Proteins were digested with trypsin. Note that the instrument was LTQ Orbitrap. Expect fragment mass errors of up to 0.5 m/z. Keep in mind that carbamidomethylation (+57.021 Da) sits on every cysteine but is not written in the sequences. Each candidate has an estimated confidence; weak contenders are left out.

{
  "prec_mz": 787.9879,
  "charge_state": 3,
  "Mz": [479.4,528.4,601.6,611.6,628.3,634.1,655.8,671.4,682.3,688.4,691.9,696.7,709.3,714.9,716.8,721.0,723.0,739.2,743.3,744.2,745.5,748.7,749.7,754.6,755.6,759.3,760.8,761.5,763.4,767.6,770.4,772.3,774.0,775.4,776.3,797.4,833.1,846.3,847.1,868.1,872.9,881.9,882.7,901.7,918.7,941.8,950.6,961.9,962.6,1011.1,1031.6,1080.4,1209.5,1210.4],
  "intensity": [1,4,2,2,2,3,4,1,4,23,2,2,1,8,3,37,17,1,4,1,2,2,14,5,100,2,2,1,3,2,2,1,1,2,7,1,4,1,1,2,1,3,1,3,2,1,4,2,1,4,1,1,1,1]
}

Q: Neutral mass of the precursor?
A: 2360.942 Da, which is the difference m/z − 1.00728 multiplied by 3.

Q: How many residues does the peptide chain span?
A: Length: 21 residues.

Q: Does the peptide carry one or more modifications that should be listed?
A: Yes, the following: phosphorylation on S12 and phosphorylation on S19.

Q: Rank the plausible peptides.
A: SDPYHATTGPLS(+79.97)PSKDCGS(+79.97)PK 90%; SDPYHATTGPLSPS(+79.97)KDCGS(+79.97)PK 5%
Same sequence; the site is what is uncertain.

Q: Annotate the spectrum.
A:
* 528.4 = y9^2+
* 634.1 = y17^3+
* 688.4 = y18^3+ or y19-98^3+
* 716.8 = y12^2+
* 721.0 = y19^3+
* 743.3 = y6
* 744.2 = y6 13C
* 745.5 = y13^2+
* 755.6 = prec-98^3+
* 833.1 = y16-98^2+
* 881.9 = y16^2+
* 901.7 = y17-98^2+
* 950.6 = y17^2+
* 1011.1 = b19-98^2+